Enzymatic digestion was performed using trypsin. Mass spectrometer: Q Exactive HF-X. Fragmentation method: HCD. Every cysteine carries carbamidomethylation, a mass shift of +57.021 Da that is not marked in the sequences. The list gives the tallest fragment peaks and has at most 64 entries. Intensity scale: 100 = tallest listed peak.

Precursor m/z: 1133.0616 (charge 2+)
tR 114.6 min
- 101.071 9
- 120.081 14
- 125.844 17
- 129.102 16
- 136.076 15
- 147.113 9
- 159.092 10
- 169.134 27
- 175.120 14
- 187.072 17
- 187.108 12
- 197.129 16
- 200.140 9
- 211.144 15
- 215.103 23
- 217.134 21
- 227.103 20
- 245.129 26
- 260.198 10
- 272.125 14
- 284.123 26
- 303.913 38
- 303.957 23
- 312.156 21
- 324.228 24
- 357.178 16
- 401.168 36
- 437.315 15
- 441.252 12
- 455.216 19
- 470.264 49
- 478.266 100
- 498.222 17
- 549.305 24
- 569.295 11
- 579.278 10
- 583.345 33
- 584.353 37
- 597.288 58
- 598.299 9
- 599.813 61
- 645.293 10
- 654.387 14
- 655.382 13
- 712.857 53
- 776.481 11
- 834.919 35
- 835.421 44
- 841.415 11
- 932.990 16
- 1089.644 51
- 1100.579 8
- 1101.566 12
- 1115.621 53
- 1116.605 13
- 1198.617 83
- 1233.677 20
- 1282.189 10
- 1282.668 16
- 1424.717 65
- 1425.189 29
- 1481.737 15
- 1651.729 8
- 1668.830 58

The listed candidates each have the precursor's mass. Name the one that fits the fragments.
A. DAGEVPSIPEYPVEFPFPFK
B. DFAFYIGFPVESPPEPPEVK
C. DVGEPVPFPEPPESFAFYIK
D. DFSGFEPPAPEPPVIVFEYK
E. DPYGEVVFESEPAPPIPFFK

C, that is, DVGEPVPFPEPPESFAFYIK.

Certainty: 99%
Annotation: 120.081 [immonium F], 129.102 [y1-H2O], 136.076 [immonium Y], 147.113 [y1], 187.108 [a2], 215.103 [b2], 260.198 [y2], 272.125 [b3], 284.123 [internal GEP], 401.168 [b4], 441.252 [internal PVPF], 498.222 [b5], 569.295 [a6], 579.278 [b6-H2O], 597.288 [b6], 599.813 [y10 2+], 712.857 [y12 2+], 834.919 [y14 2+], 835.421 [y14 2+ isotope], 841.415 [b8], 932.990 [y16 2+], 1101.566 [y9], 1198.617 [y10], 1424.717 [y12], 1668.830 [y14]